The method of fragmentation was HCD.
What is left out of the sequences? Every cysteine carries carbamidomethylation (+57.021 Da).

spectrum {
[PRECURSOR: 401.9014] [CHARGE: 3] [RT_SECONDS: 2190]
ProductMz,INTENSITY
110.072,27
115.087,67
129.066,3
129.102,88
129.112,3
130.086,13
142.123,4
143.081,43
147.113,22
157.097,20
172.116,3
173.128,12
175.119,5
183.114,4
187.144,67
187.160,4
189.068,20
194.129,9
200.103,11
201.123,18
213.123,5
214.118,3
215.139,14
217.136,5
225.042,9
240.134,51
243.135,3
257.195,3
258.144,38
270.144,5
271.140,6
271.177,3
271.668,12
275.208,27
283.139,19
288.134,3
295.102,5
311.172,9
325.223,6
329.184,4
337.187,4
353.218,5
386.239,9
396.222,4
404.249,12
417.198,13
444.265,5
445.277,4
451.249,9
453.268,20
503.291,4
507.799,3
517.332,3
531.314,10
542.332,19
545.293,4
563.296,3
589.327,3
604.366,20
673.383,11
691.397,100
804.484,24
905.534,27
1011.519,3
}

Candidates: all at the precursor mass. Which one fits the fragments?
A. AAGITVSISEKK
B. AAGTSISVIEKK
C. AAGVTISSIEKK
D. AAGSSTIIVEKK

The answer is C.

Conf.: 99%
Assignments: y1+ (147.113); y2+ (275.208); y3+ (404.249); y4+ (517.332); y5+ (604.366); y6+ (691.397); y7+ (804.484); y8+ (905.534); y8++ (453.268); y10++ (531.314); b2+ (143.081); b3+ (200.103); y1-H2O+ (129.102); y1-NH3+ (130.086); y2-H2O+ (257.195); y3-H2O+ (386.239); y6-H2O+ (673.383); y8-H2O++ (444.265); a2+ (115.087); int AG (129.066); int GV (157.097); int VT-CO (173.128); int VT-H2O (183.114); int TI-CO (187.144); int VT (201.123); int TI (215.139); int EK-H2O (240.134); int IE (243.135); int EK (258.144); int AGVT (329.184); int SSIE (417.198)